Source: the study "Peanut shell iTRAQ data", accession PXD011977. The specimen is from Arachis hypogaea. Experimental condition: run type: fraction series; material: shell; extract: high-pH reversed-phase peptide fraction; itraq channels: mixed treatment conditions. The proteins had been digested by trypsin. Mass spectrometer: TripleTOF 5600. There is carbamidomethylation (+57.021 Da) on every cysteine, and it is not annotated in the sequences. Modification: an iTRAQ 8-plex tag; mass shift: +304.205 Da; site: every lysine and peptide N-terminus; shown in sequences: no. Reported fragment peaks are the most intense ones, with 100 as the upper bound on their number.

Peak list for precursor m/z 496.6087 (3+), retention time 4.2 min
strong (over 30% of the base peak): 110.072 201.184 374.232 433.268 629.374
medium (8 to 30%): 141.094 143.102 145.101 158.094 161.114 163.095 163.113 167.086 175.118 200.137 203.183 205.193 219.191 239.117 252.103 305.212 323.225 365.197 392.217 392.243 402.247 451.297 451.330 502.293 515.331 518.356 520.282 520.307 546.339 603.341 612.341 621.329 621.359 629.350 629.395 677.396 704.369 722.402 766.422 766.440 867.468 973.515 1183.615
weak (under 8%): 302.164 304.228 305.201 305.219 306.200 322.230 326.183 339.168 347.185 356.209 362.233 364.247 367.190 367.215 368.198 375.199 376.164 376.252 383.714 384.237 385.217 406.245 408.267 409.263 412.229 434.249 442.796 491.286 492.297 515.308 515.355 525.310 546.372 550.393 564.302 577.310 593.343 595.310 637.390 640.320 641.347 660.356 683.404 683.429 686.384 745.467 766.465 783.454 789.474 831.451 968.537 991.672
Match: SQTTHNIQVR, 99%
Formula: C55[13C]7H106N21[15N]O20 | Calculated monoisotopic mass: 1486.8159 Da | Precursor error: -7.8 ppm | Intensity explained: 40% | Cleavages seen: 8 of 9
Fragment assignments:
- 110.07: Imm-H
- 158.09: y_1-NH3
- 175.12: y_1
- 305.21: intact tag
- 364.25: a_1
- 365.20: int(HNI)
- 375.20: y_6-NH3^2
- 383.71: y_6^2
- 384.24: y_3-H2O
- 385.22: y_3-NH3
- 392.24: b_1
- 402.25: y_3
- 434.25: y_7^2
- 492.30: a_2
- 502.29: b_2-H2O
- 515.33: y_4
- 520.31: b_2
- 593.34: a_3
- 603.34: b_3-H2O
- 612.34: y_5-NH3
- 621.36: b_3
- 629.37: y_5
- 704.37: b_4-H2O
- 722.40: b_4
- 766.44: y_6
- 867.47: y_7
- 968.54: y_8
- 973.52: b_6